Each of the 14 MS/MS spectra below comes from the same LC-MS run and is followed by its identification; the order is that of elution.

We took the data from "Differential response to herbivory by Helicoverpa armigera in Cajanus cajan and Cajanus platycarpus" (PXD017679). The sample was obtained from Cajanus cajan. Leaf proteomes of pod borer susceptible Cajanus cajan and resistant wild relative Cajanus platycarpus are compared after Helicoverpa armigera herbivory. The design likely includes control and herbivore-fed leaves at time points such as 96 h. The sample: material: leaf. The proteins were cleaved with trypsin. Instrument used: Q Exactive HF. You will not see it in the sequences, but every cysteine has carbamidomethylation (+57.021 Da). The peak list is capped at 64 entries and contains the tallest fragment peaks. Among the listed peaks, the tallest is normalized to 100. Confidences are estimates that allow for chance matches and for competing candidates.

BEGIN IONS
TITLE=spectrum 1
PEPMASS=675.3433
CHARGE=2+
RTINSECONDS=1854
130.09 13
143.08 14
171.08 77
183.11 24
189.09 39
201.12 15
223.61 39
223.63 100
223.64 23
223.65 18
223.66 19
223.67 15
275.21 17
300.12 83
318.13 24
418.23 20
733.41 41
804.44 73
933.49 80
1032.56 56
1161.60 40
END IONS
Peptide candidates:
1. STEVEASEELKK (prob. 99%)
Theoretical neutral mass: 1348.6722 Da
Precursor error: -0.1 ppm
Peak assignments: y1-NH3 = 130.09, b2-H2O = 171.08, b2 = 189.09, y2 = 275.21, b3-H2O = 300.12, b3 = 318.13, y6 = 733.41, y7 = 804.44, y8 = 933.49, y9 = 1032.56, y10 = 1161.60

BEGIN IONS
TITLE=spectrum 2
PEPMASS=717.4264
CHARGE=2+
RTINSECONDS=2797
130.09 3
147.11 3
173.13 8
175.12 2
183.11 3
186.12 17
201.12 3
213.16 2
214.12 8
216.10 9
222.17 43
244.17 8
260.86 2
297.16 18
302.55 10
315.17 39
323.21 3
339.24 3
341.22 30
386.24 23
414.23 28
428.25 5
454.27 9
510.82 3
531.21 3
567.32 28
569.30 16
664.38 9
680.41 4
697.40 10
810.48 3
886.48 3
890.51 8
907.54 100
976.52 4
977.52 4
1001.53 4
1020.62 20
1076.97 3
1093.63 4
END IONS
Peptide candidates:
1. VTNVIPLKGGNPPK (prob. 99%)
Theoretical neutral mass: 1432.8402 Da
Precursor error: -1.4 ppm
Peak assignments: y1-NH3 = 130.09, y1 = 147.11, a2 = 173.13, b2-H2O = 183.11, internal-KG = 186.12, b2 = 201.12, internal-VI = 213.16, internal-NV = 214.12, internal-TN = 216.10, y2 = 244.17, b3-H2O = 297.16, b3 = 315.17, y3-H2O = 323.21, internal-PLK = 339.24, y3 = 341.22, a4 = 386.24, b4 = 414.23, internal-TNVI = 428.25, y9(2+) = 454.27, y10(2+) = 510.82, internal-PLKGGN = 567.32, y6 = 569.30, y7 = 697.40, y8 = 810.48, y9-NH3 = 890.51, y9 = 907.54, y10 = 1020.62, b11 = 1093.63

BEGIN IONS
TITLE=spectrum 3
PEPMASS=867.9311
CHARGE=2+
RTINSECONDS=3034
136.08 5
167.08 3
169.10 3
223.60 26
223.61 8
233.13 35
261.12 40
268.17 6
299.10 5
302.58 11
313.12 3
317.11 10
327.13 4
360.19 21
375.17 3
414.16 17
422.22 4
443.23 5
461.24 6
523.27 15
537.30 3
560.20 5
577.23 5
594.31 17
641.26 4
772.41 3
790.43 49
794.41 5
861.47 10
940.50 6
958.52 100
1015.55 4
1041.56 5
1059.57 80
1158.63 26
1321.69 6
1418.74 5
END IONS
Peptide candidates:
1. DSNPYVTPAPVATSSTK (prob. 99%)
Theoretical neutral mass: 1733.8472 Da
Precursor error: +0.3 ppm
Peak assignments: imm. Y = 136.08, internal-PA = 169.10, internal-PY-CO = 233.13, internal-PY = 261.12, internal-APV = 268.17, b3-H2O = 299.10, b3 = 317.11, internal-PYV = 360.19, internal-NPY = 375.17, b4 = 414.16, y4 = 422.22, internal-PYVT = 461.24, y5 = 523.27, internal-PAPVAT = 537.30, b5-NH3 = 560.20, b5 = 577.23, y6 = 594.31, y8-H2O = 772.41, y8 = 790.43, y9 = 861.47, y10-H2O = 940.50, y10 = 958.52, y11-H2O = 1041.56, y11 = 1059.57, y12 = 1158.63, y13 = 1321.69, y14 = 1418.74

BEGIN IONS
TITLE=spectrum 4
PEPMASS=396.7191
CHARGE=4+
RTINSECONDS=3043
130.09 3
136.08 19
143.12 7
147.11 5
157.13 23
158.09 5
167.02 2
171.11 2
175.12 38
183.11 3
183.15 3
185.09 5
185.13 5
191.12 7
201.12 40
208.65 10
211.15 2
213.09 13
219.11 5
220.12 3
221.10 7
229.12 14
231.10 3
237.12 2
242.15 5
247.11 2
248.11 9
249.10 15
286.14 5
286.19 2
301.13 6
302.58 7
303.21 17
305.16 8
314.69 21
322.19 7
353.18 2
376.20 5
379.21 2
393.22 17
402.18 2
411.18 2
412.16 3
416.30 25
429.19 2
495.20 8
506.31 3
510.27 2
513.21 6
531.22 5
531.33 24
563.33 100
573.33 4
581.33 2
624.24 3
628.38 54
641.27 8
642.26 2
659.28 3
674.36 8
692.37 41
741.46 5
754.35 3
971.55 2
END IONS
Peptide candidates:
1. ALQHYTELPDIKR (prob. 99%)
Theoretical neutral mass: 1582.8467 Da
Precursor error: +0.3 ppm
Peak assignments: imm. Y = 136.08, a2 = 157.13, y1-NH3 = 158.09, y1 = 175.12, b2 = 185.13, y3(2+) = 208.65, y2-NH3 = 286.19, y2 = 303.21, y5(2+) = 314.69, internal-LQH = 379.21, internal-HYT = 402.18, y3 = 416.30, internal-QHY = 429.19, internal-HYTE = 531.22, y4 = 531.33, y5 = 628.38, y6 = 741.46, y8 = 971.55

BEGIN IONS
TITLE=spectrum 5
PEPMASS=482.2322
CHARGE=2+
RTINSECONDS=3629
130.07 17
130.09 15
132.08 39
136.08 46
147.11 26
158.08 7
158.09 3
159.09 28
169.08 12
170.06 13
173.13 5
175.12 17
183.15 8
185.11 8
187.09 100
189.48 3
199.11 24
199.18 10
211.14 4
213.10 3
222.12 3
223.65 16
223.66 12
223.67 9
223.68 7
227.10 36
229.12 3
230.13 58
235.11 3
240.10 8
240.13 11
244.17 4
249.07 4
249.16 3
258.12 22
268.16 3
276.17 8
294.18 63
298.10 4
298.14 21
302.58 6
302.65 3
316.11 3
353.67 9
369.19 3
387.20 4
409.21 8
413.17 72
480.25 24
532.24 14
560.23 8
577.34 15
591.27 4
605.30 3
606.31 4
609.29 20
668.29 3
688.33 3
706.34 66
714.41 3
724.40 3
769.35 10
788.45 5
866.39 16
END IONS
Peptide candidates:
1. AWPEADFK (prob. 99%)
Theoretical neutral mass: 962.4498 Da
Precursor error: +0.1 ppm
Peak assignments: y1-NH3 = 130.09, y1 = 147.11, imm. W = 159.09, a2 = 230.13, b2 = 258.12, y2-H2O = 276.17, y2 = 294.18, internal-EAD-H2O = 298.10, internal-PEA = 298.14, internal-EAD = 316.11, y6(2+) = 353.67, y3 = 409.21, internal-PEAD = 413.17, y4 = 480.25, internal-PEADF = 560.23, y5-H2O = 591.27, y5 = 609.29, y6-H2O = 688.33, y6 = 706.34

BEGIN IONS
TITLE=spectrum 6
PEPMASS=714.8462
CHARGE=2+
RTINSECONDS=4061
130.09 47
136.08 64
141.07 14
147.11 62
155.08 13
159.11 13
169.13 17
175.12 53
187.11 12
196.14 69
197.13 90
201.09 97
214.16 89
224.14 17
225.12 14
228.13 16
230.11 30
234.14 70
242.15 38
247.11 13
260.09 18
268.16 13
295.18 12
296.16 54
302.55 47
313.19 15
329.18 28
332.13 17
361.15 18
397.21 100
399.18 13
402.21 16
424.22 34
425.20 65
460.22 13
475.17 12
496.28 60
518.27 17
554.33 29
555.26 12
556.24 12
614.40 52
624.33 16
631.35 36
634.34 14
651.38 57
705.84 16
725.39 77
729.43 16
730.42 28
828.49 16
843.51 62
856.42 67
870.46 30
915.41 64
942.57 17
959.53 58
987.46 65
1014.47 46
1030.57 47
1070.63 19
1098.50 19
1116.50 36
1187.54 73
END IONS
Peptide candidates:
1. QLAEMMTQVYSK (prob. 99%)
Theoretical neutral mass: 1427.6789 Da
Precursor error: -0.7 ppm
Peak assignments: y1-NH3 = 130.09, imm. Y = 136.08, y1 = 147.11, internal-AE = 201.09, a2 = 214.16, b2-H2O = 224.14, b2-NH3 = 225.12, internal-QV = 228.13, internal-TQ = 230.11, y2 = 234.14, b2 = 242.15, b3-H2O = 295.18, b3-NH3 = 296.16, b3 = 313.19, internal-TQV = 329.18, internal-AEM = 332.13, internal-MTQ = 361.15, y3 = 397.21, b4-H2O = 424.22, b4-NH3 = 425.20, internal-MTQV = 460.22, y4 = 496.28, b5-H2O = 555.26, b5-NH3 = 556.24, y5 = 624.33, precursor-H2O(2+) = 705.84, y6 = 725.39, y7 = 856.42, b8-H2O = 915.41, y8 = 987.46, b9-H2O = 1014.47, y9-H2O = 1098.50, y9 = 1116.50, y10 = 1187.54

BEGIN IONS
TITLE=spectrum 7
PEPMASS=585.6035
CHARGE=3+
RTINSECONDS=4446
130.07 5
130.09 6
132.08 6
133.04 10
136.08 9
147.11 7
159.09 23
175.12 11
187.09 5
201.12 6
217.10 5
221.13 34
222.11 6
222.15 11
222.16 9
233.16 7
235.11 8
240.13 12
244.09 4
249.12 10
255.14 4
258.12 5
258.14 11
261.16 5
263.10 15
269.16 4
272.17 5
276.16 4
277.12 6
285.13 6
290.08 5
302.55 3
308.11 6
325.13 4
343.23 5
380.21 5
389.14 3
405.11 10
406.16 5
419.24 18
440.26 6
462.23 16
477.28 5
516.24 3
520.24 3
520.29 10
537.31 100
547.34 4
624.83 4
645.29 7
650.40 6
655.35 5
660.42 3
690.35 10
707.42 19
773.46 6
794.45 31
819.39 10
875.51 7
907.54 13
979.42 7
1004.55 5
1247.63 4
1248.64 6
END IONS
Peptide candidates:
1. EKFEELCEDIWEK (prob. 99%)
Theoretical neutral mass: 1753.7869 Da
Precursor error: +1.0 ppm
Peak assignments: y1-NH3 = 130.09, imm. C(cam) = 133.04, y1 = 147.11, imm. W = 159.09, b2-H2O = 240.13, b2 = 258.14, y2 = 276.16, y3 = 462.23, b4-H2O = 516.24, b5-H2O = 645.29, y5 = 690.35, y6 = 819.39, y7 = 979.42
Another precursor seems to contribute: FDLSGIPPAPR [z=2] - y1 = 175.12, b2 = 263.10, y2 = 272.17, y4 = 440.26, b5 = 520.24, y5 = 537.31, y6 = 650.40, y7 = 707.42, y8 = 794.45, y9 = 907.54

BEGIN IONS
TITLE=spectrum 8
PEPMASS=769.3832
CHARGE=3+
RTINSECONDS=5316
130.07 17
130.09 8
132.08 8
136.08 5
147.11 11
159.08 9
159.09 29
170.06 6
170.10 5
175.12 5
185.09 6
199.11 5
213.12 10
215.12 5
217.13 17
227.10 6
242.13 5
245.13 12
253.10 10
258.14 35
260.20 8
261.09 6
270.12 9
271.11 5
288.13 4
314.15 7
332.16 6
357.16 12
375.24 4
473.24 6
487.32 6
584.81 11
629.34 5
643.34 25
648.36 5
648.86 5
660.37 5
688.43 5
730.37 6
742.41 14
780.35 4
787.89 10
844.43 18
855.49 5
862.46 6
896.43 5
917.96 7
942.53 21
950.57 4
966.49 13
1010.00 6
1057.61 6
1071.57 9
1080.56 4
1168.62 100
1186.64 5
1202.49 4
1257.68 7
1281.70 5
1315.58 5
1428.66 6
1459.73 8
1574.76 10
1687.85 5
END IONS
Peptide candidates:
1. WTSPFLDSDAEAVREDNLLK (prob. 99%)
Theoretical neutral mass: 2305.1226 Da
Precursor error: +2.2 ppm
Peak assignments: y1-NH3 = 130.09, y1 = 147.11, imm. W = 159.09, internal-SP = 185.09, internal-PF-CO = 217.13, internal-PF = 245.13, y2 = 260.20, b2-H2O = 270.12, b2 = 288.13, internal-SPF-H2O = 314.15, internal-SPF = 332.16, b3-H2O = 357.16, internal-PFLD = 473.24, y4 = 487.32, y11(2+) = 629.34, y13(2+) = 730.37, y14(2+) = 787.89, y15(2+) = 844.43, y16(2+) = 917.96, y17(2+) = 966.49, y18(2+) = 1010.00, y9 = 1057.61, y10 = 1186.64, y11 = 1257.68, y13 = 1459.73, y14 = 1574.76, y15 = 1687.85

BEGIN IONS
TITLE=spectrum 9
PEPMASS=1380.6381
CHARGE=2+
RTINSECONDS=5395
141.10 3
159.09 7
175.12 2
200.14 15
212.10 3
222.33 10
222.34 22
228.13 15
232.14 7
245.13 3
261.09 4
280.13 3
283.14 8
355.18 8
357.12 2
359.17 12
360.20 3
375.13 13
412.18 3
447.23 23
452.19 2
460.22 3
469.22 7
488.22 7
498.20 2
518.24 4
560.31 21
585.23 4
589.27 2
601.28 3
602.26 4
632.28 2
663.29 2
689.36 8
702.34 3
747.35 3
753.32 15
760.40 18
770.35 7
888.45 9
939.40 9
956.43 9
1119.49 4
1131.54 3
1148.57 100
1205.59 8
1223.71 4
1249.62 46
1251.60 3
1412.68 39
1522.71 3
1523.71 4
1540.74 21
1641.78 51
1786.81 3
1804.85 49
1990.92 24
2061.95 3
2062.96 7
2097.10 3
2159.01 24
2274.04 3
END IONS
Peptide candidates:
1. NIMENPAWYTQYTPYQAEISQGR (prob. 99%)
Theoretical neutral mass: 2759.2650 Da
Precursor error: -1.2 ppm
Peak assignments: imm. W = 159.09, y1 = 175.12, a2 = 200.14, internal-NP = 212.10, b2 = 228.13, y2 = 232.14, internal-IM = 245.13, internal-ME = 261.09, internal-NPA = 283.14, internal-PAW = 355.18, internal-MEN-H2O = 357.12, b3 = 359.17, y3 = 360.20, internal-MEN = 375.13, internal-ENPA = 412.18, y4 = 447.23, a4 = 460.22, internal-NPAW = 469.22, b4 = 488.22, internal-PAWY = 518.24, y5 = 560.31, b5-NH3 = 585.23, b5 = 602.26, y6 = 689.36, internal-PAWYTQ = 747.35, b7-NH3 = 753.32, y7 = 760.40, b7 = 770.35, y8 = 888.45, b8-NH3 = 939.40, b8 = 956.43, b9 = 1119.49, y10-NH3 = 1131.54, y10 = 1148.57, y11 = 1249.62, y12 = 1412.68, y13-H2O = 1522.71, y13-NH3 = 1523.71, y13 = 1540.74, y14 = 1641.78, y15 = 1804.85, y16 = 1990.92, y17 = 2061.95, y17 isotope = 2062.96, y18 = 2159.01

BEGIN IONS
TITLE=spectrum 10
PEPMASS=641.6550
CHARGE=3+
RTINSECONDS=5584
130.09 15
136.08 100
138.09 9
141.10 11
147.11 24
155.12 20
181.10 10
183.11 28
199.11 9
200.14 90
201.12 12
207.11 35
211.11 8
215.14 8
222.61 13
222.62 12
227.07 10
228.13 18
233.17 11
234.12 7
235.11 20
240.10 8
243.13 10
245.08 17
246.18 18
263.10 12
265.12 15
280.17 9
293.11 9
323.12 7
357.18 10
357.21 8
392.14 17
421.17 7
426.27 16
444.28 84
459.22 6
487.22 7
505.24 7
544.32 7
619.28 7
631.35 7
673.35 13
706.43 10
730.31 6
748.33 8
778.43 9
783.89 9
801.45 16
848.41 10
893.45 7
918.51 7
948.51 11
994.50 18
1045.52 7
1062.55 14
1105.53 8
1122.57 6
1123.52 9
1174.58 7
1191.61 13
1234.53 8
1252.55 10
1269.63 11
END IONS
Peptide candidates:
1. NLEDFLENFKNDPTVK (prob. 99%)
Theoretical neutral mass: 1921.9422 Da
Precursor error: +0.5 ppm
Peak assignments: y1-NH3 = 130.09, y1 = 147.11, internal-PT-H2O = 181.10, internal-TV-H2O = 183.11, internal-PT = 199.11, a2 = 200.14, internal-TV = 201.12, b2-NH3 = 211.11, internal-LE-CO = 215.14, internal-ED-H2O = 227.07, b2 = 228.13, internal-DF-CO = 235.11, internal-LE = 243.13, internal-ED = 245.08, y2 = 246.18, internal-DF = 263.10, b3 = 357.18, internal-EDF = 392.14, y4-H2O = 426.27, y4 = 444.28, internal-FKND = 505.24, y6 = 673.35, y13(2+) = 783.89, y7 = 801.45, y14(2+) = 848.41, y8 = 948.51, y9-NH3 = 1045.52, y9 = 1062.55, y10-NH3 = 1174.58, y10 = 1191.61

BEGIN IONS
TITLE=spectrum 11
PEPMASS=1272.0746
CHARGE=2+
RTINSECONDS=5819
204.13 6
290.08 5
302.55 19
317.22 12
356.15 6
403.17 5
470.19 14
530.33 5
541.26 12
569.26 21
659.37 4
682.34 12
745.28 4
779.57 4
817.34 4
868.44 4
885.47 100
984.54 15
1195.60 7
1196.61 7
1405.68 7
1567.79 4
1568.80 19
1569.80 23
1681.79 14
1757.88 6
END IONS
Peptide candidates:
1. GSDTCELVFENCFVPEENVLGK (prob. 90%)
Theoretical neutral mass: 2542.1356 Da
Precursor error: -0.4 ppm
Peak assignments: y2 = 204.13, internal-CE = 290.08, y3 = 317.22, internal-PEE = 356.15, internal-CEL = 403.17, internal-PEEN = 470.19, y5 = 530.33, internal-PEENV = 569.26, y6 = 659.37, internal-PEENVL = 682.34, b7-H2O = 745.28, y8-NH3 = 868.44, y8 = 885.47, y9 = 984.54, y12 = 1405.68, y14 = 1681.79

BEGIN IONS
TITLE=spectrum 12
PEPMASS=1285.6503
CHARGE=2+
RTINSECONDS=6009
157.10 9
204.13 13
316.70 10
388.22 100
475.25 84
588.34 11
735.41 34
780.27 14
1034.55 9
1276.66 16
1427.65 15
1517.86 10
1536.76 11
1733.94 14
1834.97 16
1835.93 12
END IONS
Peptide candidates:
1. TMDSTSLTSEKLELAEVFLSPSGK (prob. 90%)
Theoretical neutral mass: 2569.2833 Da
Precursor error: +1.1 ppm
Peak assignments: y2 = 204.13, y4 = 388.22, y5 = 475.25, y6 = 588.34, y7 = 735.41, y10 = 1034.55, y12 = 1276.66, y14 = 1517.86, b14 = 1536.76, y16 = 1733.94, y17 = 1834.97, b17 = 1835.93

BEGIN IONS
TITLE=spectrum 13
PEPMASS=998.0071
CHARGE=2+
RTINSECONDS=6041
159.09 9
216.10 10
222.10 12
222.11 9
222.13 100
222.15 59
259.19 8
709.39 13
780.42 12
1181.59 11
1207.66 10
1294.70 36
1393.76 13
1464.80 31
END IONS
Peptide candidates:
1. SNDDVAVSSLNIASNFLTK (prob. 90%)
Theoretical neutral mass: 1993.9956 Da
Precursor error: +2.0 ppm
Peak assignments: y6 = 709.39, y7 = 780.42, y11 = 1207.66, y12 = 1294.70, y13 = 1393.76, y14 = 1464.80

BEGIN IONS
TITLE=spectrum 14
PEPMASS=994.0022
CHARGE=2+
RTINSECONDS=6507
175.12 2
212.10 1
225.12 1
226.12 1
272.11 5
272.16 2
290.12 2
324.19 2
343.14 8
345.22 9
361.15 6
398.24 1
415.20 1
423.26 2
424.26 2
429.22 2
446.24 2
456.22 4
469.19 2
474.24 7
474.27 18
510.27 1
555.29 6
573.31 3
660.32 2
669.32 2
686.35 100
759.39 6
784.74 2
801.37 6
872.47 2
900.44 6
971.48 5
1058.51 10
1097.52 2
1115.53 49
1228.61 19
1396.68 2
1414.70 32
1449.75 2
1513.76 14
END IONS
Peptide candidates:
1. GMTALVWLGSAVDPDEGIR (prob. 99%)
Theoretical neutral mass: 1985.9881 Da
Precursor error: +0.9 ppm
Peak assignments: y1 = 175.12, b3-H2O = 272.11, b3 = 290.12, b4-H2O = 343.14, y3 = 345.22, b4 = 361.15, a5 = 446.24, b5-H2O = 456.22, b5 = 474.24, y4 = 474.27, b6-H2O = 555.29, b6 = 573.31, y6-NH3 = 669.32, y6 = 686.35, b7 = 759.39, y7 = 801.37, b8 = 872.47, y8 = 900.44, y9 = 971.48, y10 = 1058.51, y11-H2O = 1097.52, y11 = 1115.53, y12 = 1228.61, y13-H2O = 1396.68, y13 = 1414.70